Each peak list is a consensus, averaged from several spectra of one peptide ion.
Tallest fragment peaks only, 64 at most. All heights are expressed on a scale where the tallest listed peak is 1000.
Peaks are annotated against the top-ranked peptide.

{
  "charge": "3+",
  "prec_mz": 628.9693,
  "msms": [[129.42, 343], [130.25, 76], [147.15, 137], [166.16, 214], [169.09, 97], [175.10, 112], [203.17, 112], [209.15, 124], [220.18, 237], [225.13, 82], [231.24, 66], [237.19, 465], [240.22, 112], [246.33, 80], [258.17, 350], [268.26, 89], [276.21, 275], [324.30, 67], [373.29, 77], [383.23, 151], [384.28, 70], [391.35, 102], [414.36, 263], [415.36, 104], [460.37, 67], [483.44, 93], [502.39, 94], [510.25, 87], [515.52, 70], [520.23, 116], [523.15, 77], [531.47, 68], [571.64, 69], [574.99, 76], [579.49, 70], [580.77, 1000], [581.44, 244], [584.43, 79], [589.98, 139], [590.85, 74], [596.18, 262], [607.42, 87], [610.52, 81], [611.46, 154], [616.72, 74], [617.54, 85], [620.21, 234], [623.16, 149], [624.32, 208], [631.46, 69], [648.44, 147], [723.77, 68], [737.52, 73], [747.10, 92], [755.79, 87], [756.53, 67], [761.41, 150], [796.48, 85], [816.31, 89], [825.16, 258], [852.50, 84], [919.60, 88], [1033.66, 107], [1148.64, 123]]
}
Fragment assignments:
147.15  y1
276.21  y2
391.35  y3
520.23  y4
648.44  y5
761.41  y6
919.60  y8
460.37  y8(2+)
1033.66  y9
1148.64  y10
574.99  y10(2+)
723.77  y13(2+)
825.16  y15(2+)
237.19  b2
324.30  b3
510.25  b5
624.32  b6
737.52  b7
852.50  b8
258.17  y2-18
373.29  y3-18
610.52  b12-18(2+)
796.48  b15-18(2+)
209.15  a2
220.18  b4(2+) or b2-17
623.16  precursor-18(3+)
Sequences that fit:
  VHSDANLDNGTIKEDEK (almost certain, 99%)
Mods: none; Formula: C77H125N23O32; Calculated monoisotopic mass: 1883.8861 Da; Stretches of unproven order: V1-H2, G10-T11

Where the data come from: Origin (species): Zea mays. Precursor fragmentation: HCD. Low-resolution MS/MS; allow 0.5 m/z on fragment masses.